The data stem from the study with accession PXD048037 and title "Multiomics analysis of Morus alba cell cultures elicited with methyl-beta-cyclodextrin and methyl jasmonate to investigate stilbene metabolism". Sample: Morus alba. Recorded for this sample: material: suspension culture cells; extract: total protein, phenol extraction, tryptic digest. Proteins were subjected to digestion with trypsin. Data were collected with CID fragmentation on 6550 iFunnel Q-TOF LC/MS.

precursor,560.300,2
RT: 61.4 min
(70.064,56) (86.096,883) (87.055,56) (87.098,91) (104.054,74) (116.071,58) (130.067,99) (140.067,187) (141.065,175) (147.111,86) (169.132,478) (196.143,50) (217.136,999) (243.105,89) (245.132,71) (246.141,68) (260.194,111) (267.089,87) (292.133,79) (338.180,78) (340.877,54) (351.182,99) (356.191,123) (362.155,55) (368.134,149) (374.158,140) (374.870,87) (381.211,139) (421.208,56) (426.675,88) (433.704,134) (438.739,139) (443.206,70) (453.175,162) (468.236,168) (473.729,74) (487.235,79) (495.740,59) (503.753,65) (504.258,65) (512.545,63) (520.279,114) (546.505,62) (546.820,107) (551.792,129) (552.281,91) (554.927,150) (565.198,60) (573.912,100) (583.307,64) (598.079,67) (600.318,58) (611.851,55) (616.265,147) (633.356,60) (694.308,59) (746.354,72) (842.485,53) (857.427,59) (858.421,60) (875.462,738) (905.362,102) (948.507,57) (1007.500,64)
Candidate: LMNQIMELK
Match confidence: 99%
Chemical formula: C48H86N12O14S2
Calculated monoisotopic mass: 1118.5828 Da
Matched intensity: 46%
Bonds covered: 7 of 8
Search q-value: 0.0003
Measured neutral mass: 1118.585 Da
Residues the ladder does not order: M6-E7
Matched peaks:
y1: 147.11
y2: 260.19
y4: 520.28
y5: 633.36
y6(2+): 381.21
y7: 875.46
y8(2+): 503.75
b2: 245.13
b4: 487.24
b5: 600.32
y7-17: 858.42
a2: 217.14
prec-17(2+): 551.79
int. NQI: 356.19
imm L/I: 86.10
imm N: 87.06
imm M: 104.05
y8(2+) isotope: 504.26